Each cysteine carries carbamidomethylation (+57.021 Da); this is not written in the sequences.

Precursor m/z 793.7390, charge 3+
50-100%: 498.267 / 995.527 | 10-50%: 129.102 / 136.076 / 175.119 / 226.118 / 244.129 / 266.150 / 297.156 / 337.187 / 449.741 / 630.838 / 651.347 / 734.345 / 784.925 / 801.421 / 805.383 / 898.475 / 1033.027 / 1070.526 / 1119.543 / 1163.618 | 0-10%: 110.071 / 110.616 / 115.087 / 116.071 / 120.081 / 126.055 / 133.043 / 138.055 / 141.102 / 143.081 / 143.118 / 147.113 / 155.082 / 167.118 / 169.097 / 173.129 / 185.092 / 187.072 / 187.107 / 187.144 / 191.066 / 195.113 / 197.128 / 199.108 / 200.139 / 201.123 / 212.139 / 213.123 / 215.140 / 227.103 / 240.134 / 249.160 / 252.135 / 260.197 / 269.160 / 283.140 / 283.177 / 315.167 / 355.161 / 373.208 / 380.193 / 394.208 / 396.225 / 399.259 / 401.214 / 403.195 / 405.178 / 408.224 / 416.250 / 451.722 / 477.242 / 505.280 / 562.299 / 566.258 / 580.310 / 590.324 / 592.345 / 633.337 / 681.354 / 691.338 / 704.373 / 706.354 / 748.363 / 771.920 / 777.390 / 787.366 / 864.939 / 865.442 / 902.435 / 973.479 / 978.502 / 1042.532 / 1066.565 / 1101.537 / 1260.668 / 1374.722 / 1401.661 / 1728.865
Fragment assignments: y_1 = 175.119, y_4 = 477.242, y_5 = 590.324, y_6 = 704.373, y_7 = 801.421, y_7 2+ = 401.214, y_8 = 898.475, y_8 2+ = 449.741, y_9 = 995.527, y_9 2+ = 498.267, y_10 = 1066.565, y_11 = 1163.618, y_12 = 1260.668, y_12 2+ = 630.838, y_14 = 1374.722, y_18 = 1728.865, y_18 2+ = 864.939, y_22 2+ = 1033.027, b_2 = 143.081, b_3 = 244.129, b_4 = 315.167, b_7 = 580.310, b_8 = 651.347, b_14 = 1119.543, y_9-NH3 = 978.502, b_3-H2O = 226.118, b_4-H2O = 297.156, b_5-H2O = 394.208, b_7-H2O = 562.299, b_8-H2O = 633.337, b_14-H2O = 1101.537, a_2 = 115.087, AP-CO internal = 141.102, GP internal = 155.082, PP-CO internal = 167.118, AP internal = 169.097, GE internal = 187.072, LT-CO internal = 187.144, PP internal = 195.113, LT-H2O internal = 197.128, LT internal = 215.140, PAA internal = 240.134, GPP internal = 252.135, APP internal = 266.150, APPA internal = 337.187, PAGE internal = 355.161, PAAPA internal = 408.224, PPAAPA internal = 505.280, y_18 2+ 13C = 865.442
Rank 1: AATAPPAAPAGEGGPPAPPPNLTSNR (very high, 99%)
Mods: none | Chemical formula: C103H163N31O34 | Calculated mass: 2378.1979 Da | Precursor error: -1.1 ppm | Share of listed intensity explained: 68% | Bonds covered: 16 of 25 | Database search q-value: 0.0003 | Protein's organism: Bos taurus | Termini: one end was not made by the enzyme

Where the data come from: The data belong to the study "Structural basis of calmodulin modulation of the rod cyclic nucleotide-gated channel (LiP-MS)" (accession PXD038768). The sample was prepared from Bos taurus. Sample details: material: rod outer segment membranes. Digestion protease: trypsin. Acquisition: HCD on Orbitrap Exploris 480.